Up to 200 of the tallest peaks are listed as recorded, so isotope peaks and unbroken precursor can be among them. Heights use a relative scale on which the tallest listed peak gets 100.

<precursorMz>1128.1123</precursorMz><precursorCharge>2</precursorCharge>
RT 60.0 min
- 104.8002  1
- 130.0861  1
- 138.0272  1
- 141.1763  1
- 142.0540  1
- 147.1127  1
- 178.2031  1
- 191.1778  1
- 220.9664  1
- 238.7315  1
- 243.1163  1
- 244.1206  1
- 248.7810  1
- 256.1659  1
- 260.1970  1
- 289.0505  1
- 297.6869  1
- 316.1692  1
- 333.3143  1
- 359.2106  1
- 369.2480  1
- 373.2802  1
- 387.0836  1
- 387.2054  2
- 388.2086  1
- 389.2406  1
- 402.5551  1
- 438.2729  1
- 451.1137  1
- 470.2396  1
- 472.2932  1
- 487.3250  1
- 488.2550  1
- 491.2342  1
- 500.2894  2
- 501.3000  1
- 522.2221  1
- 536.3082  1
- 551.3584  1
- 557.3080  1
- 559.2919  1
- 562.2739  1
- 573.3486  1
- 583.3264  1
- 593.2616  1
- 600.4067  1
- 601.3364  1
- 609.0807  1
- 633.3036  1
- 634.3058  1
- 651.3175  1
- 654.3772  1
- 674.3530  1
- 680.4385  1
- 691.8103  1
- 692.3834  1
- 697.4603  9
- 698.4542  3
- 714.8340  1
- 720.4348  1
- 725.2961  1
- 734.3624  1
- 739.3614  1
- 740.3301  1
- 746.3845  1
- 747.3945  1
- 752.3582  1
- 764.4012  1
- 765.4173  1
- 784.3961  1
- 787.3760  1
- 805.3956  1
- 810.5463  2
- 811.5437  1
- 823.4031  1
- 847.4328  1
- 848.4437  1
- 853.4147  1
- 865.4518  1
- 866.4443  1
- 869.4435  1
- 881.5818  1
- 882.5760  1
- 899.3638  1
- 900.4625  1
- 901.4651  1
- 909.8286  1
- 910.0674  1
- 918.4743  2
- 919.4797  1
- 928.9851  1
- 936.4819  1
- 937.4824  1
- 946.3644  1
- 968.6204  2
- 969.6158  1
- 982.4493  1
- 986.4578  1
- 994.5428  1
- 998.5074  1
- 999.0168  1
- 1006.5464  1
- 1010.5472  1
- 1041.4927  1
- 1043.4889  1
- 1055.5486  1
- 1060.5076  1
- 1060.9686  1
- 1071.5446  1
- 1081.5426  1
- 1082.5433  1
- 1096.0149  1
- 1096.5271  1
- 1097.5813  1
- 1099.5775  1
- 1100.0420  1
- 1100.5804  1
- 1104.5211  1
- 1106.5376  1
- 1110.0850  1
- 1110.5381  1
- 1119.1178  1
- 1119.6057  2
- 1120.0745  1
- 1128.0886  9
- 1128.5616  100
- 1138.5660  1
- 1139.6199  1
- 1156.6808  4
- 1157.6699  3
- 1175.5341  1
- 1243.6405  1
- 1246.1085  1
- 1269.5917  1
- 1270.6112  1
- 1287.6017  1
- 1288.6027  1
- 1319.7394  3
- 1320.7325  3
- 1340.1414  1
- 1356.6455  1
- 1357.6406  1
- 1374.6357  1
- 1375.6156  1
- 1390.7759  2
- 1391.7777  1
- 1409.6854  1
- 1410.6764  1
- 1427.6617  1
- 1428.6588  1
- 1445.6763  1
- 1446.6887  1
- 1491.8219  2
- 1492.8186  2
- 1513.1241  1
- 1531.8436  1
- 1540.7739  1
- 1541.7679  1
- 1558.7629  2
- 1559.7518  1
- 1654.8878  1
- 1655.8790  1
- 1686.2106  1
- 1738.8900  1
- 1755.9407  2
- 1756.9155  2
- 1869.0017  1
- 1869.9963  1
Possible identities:
* MLAAITYTAYGMSALPLNLIK, probability 99%
Calculated mass: 2254.2105 Da | Precursor mass error: -0.2 ppm | Bonds covered: 17 of 20 | Measured neutral mass: 2254.210 Da | Order not shown by the fragments: M1-A3, G11-M12
Interpreted peaks:
  130.0861 y1-NH3+
  147.1127 y1+
  256.1659 int LAA
  260.1970 y2+
  316.1692 b3+
  359.2106 a4+
  369.2480 int LAAI
  373.2802 y3+
  387.2054 b4+
  388.2086 b4+ isotope
  438.2729 int LPLN
  472.2932 a5+
  487.3250 y4+
  500.2894 b5+
  551.3584 int PLNLI
  583.3264 b6-H2O+
  600.4067 y5+
  601.3364 b6+
  680.4385 y6-NH3+
  697.4603 y6+
  746.3845 b7-H2O+
  747.3945 b7-H2O+ isotope
  764.4012 b7+
  810.5463 y7+
  811.5437 y7+ isotope
  847.4328 b8-H2O+
  848.4437 b8-H2O+ isotope
  865.4518 b8+
  881.5818 y8+
  918.4743 b9-H2O+
  919.4797 b9-H2O+ isotope
  936.4819 b9+
  937.4824 b9+ isotope
  968.6204 y9+
  969.6158 y9+ isotope
  1081.5426 b10-H2O+
  1082.5433 b10-H2O+ isotope
  1119.6057 p-NH3++
  1138.5660 b11-H2O+
  1156.6808 y11+
  1269.5917 b12-H2O+
  1287.6017 b12+
  1288.6027 b12+ isotope
  1319.7394 y12+
  1320.7325 y12+ isotope
  1374.6357 b13+
  1390.7759 y13+
  1391.7777 y13+ isotope
  1427.6617 b14-H2O+
  1428.6588 b14-H2O+ isotope
  1445.6763 b14+
  1446.6887 b14+ isotope
  1491.8219 y14+
  1492.8186 y14+ isotope
  1558.7629 b15+
  1654.8878 y15+
  1655.8790 y15+ isotope
  1755.9407 y16+
  1869.0017 y17+
  1869.9963 y17+ isotope

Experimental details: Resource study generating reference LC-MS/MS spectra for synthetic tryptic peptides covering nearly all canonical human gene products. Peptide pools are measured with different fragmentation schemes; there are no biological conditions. Sample details: run type: standard. Fragmentation method: HCD. The sample consists of synthetic peptides.